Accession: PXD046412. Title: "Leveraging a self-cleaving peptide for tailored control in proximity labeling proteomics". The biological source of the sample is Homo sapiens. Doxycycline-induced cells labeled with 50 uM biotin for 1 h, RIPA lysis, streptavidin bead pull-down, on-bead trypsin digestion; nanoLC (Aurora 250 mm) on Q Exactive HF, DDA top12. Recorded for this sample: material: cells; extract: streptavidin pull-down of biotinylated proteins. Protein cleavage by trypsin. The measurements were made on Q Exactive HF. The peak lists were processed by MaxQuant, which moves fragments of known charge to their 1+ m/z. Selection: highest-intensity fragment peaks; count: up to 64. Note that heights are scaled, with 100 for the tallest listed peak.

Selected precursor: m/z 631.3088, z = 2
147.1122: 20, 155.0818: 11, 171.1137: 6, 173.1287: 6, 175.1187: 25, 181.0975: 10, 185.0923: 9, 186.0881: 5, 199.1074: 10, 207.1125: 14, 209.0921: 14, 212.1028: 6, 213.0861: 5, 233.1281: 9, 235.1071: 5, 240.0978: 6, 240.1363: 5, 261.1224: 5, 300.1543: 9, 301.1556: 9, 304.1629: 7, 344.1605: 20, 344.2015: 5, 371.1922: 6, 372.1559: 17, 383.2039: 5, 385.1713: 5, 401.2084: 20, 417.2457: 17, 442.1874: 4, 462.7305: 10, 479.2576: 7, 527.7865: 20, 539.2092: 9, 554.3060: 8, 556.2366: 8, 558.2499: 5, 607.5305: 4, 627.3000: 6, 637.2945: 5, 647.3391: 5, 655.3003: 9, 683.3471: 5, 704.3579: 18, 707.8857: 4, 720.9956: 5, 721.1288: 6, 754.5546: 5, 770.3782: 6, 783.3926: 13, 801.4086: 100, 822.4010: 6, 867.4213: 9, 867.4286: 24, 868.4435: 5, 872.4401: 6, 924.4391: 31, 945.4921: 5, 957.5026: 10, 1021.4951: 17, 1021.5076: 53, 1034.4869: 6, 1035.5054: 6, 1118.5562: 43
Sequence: EPYAPGTEGNVK
Confidence: 0.99
Calculated mass: 1260.5986 Da
Precursor mass error: +3.5 ppm
Intensity explained: 34%
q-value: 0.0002
Taxon: Homo sapiens
Fragment matches: y1+ at 147.1122, a2+ at 199.1074, b2-H2O+ at 209.0921, b3-H2O+ at 372.1559, PGTE internal at 385.1713, y8++ at 401.2084, y4+ at 417.2457, PGTEGN internal at 556.2366, b5+ at 558.2499, y6+ at 647.3391, y7+ at 704.3579, y8-H2O+ at 783.3926, y8+ at 801.4086, y9+ at 872.4401, y10+ at 1035.5054